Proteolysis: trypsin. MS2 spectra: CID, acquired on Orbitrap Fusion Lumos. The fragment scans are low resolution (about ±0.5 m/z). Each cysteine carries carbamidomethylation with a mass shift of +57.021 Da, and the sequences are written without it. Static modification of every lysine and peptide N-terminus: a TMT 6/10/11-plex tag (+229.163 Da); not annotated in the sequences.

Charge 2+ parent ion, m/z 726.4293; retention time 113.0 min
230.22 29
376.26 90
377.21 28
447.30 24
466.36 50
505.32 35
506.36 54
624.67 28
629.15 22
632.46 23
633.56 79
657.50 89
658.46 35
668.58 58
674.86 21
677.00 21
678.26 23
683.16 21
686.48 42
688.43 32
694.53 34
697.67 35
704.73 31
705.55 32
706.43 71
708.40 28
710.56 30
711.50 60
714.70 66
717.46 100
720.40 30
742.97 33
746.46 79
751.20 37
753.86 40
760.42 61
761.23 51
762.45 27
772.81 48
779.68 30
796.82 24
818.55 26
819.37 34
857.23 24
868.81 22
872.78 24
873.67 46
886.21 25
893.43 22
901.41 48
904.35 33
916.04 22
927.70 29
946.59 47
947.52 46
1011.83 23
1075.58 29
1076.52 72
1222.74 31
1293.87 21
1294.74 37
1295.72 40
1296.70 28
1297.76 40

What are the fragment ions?
376.26 y1 +K | 505.32 y2 +E | 746.46 y4 +LQ | 946.59 y6 +SI | 1075.58 y7 +E | 377.21 b1 +F | 506.36 b2 +E | 706.43 b4 +SI | 819.37 b5 +L | 1076.52 b7 +QE | 688.43 b4-H2O | 717.46 precursor-H2O++

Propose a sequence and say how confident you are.
FESILQEK
Match confidence: confident, 99%
Other possibilities: none

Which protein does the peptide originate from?
E3 ISG15--protein ligase HERC5 (HERC5, Q9UII4), residues 131 to 138.

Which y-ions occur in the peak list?
y1, y2, y4, y6 and y7.

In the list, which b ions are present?
b1, b2, b4, b5 and b7.